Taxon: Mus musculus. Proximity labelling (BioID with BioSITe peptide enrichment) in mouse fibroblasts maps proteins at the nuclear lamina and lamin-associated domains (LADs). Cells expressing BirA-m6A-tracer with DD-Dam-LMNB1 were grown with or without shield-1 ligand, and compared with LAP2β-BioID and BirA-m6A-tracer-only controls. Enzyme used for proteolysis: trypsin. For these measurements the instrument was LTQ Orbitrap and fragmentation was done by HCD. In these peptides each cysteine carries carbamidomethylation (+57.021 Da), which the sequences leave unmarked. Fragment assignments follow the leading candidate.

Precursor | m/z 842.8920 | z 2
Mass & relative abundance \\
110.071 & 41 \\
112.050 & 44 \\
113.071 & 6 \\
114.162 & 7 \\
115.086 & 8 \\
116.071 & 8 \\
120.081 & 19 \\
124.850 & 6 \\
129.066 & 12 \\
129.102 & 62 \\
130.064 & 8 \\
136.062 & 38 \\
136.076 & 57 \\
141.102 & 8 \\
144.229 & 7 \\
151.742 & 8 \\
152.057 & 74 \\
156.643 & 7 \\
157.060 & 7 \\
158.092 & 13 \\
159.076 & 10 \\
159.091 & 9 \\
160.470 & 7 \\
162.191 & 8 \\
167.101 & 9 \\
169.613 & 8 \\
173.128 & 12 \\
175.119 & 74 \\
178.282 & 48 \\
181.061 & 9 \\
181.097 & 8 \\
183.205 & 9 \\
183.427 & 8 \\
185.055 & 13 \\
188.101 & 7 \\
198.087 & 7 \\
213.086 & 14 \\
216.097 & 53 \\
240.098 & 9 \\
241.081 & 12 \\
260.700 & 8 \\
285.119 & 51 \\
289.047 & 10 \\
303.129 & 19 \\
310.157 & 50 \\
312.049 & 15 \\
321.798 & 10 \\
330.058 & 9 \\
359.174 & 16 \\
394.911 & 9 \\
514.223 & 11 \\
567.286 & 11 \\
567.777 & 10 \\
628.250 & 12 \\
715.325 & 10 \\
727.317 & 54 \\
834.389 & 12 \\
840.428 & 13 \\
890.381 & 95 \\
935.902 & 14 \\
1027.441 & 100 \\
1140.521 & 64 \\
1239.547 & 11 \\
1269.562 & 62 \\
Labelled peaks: {"110.071": "imm(H)", "129.066": "GA internal", "136.076": "imm(Y)", "158.092": "y1-NH3", "159.076": "TG internal", "175.119": "y1", "188.101": "a2", "198.087": "b2-H2O", "216.097": "b2", "285.119": "b3-H2O", "303.129": "b3", "514.223": "y8²⁺", "567.286": "y5", "727.317": "y6", "890.381": "y7", "1027.441": "y8", "1140.521": "y9", "1269.562": "y10"}
Potential peptides:
  TNSIELHYCTGAYR (99%)
Modified residues: only the fixed ones | Formula: C72H109N21O24S | Calculated mass: 1683.7675 Da | Mass error: +1.2 ppm | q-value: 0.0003 | Protein: Integrator complex subunit 13 (IntS13, Q8QZV7) | Residues: 323-336